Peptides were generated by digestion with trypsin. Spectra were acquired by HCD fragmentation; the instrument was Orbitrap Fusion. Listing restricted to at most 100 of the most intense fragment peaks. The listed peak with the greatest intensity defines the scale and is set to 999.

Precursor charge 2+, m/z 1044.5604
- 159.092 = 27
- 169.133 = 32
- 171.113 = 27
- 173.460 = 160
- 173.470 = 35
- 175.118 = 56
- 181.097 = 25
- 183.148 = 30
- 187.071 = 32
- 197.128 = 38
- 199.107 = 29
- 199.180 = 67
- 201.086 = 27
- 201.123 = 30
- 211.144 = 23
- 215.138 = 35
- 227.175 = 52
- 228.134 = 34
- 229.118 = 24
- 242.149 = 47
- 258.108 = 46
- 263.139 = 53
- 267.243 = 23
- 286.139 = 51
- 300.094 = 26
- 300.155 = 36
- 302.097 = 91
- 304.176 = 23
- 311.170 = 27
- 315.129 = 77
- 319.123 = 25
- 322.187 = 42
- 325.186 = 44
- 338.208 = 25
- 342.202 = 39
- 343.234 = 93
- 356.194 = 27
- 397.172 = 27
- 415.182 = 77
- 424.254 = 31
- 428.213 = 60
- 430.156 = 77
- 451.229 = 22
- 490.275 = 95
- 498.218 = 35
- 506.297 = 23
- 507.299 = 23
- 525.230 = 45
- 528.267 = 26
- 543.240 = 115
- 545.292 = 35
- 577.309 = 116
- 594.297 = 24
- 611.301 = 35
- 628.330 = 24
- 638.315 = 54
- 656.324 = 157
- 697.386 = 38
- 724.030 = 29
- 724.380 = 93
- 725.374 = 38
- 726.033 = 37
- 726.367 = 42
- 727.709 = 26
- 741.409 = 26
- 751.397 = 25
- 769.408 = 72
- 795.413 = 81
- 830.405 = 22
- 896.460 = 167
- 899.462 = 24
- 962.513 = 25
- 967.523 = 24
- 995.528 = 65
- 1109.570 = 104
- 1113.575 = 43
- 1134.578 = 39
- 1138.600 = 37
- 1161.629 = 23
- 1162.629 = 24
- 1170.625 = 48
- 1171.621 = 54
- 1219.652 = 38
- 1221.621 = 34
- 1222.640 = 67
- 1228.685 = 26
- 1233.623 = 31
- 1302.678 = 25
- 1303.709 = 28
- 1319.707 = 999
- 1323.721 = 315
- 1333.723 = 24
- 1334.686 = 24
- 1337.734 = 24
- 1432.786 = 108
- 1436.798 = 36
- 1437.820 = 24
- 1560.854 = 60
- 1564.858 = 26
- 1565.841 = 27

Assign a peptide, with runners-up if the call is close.
ILDGEQLPINVTAFSPAFR - 0.99

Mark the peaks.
{"175.118": "y1 +R", "322.187": "y2 +F", "490.275": "y4 +PA", "577.309": "y5 +S", "724.380": "y6 +F", "795.413": "y7 +A", "896.460": "y8 +T", "995.528": "y9 +V", "1109.570": "y10 +N", "1319.707": "y12 +PI", "1432.786": "y13 +L", "1560.854": "y14 +Q", "227.175": "b2 +IL", "342.202": "b3 +D", "528.267": "b5 +GE", "656.324": "b6 +Q", "769.408": "b7 +L", "304.176": "y2-18", "1302.678": "y12-17", "638.315": "b6-18", "751.397": "b7-18", "962.513": "b9-17", "199.180": "a2", "628.330": "a6", "741.409": "a7", "183.148": "int LP-28", "187.071": "int GE", "201.123": "int VT", "211.144": "int LP", "228.134": "int IN", "229.118": "int LD", "242.149": "int QL", "258.108": "int EQ", "286.139": "int LDG", "302.097": "int DGE", "315.129": "int GEQ", "325.186": "int PIN", "415.182": "int LDGE", "424.254": "int PINV", "428.213": "int GEQL", "430.156": "int DGEQ"}